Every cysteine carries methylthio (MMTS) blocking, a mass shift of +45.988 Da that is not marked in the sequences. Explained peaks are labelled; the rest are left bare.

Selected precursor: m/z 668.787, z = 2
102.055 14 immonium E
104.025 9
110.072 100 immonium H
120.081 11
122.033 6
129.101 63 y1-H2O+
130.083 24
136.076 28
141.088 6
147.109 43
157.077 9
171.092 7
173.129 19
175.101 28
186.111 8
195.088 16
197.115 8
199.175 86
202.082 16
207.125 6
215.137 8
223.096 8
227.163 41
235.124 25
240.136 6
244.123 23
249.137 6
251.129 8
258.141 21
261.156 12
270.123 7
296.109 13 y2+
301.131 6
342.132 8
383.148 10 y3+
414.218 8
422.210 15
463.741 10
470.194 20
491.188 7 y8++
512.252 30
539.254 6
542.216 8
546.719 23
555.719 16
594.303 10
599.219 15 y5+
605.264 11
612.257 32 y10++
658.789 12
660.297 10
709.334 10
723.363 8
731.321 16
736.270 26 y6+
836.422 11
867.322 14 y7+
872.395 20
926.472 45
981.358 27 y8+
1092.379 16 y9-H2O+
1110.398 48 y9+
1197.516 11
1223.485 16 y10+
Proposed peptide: ILENMHESSCK
How sure: 0.99
Calculated monoisotopic mass: 1335.5621 Da
Matched intensity: 33%
Bond coverage: 8 of 10

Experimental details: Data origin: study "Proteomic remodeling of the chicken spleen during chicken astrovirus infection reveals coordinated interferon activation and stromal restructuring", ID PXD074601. The sample was taken from Gallus gallus. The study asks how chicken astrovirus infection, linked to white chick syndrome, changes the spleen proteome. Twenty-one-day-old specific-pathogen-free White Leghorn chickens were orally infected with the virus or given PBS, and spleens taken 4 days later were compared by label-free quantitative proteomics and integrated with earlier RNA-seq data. Experimental condition: strain: specific-pathogen-free White Leghorn; material: spleen; time: 4 days post-infection. Protease used: trypsin. Mass spectrometer used: Q Exactive.